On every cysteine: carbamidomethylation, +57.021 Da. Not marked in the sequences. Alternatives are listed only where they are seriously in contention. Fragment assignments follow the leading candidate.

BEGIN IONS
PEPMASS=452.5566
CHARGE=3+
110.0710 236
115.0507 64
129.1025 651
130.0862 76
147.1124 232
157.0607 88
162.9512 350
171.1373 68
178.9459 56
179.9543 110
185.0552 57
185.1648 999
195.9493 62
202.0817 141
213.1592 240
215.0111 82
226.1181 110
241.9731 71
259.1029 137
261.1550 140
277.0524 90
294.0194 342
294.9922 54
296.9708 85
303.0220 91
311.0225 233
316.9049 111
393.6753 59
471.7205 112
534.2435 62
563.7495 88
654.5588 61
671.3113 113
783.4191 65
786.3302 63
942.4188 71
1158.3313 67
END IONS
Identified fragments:
110.0710 imm(H)
129.1025 y1-H2O
130.0862 y1-NH3
147.1124 y1
185.1648 a2
202.0817 int(SN)
213.1592 b2
259.1029 int(SNG)
261.1550 y2
393.6753 y7(2+)
471.7205 y9(2+)
534.2435 y5
563.7495 y11-NH3(2+)
671.3113 y6
786.3302 y7
942.4188 y9
Candidate: IVSNGVDHGSENK
Posterior probability: 99%
PTMs: none | Monoisotopic mass: 1354.6477 Da | Share of listed intensity explained: 60% | Bond coverage: 7 of 12 | Protein match: SFRICE_019971 (SFRICE_019971, A0A2H1VFN3) | Location: 243-255 | Taxon: Spodoptera frugiperda | Neutral mass: 1354.648 Da

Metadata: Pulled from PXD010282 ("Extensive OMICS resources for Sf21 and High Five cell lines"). The study's record names Spodoptera frugiperda and Trichoplusia ni. The sample: strain: Sf21; material: cells; extract: tryptic peptides, high pH reversed-phase prefractionated; method: MaxQuant Andromeda peak list, HCD FTMS. Protease used: trypsin. Fragment m/z values are singly charged equivalents where a charge could be assigned, and as recorded otherwise.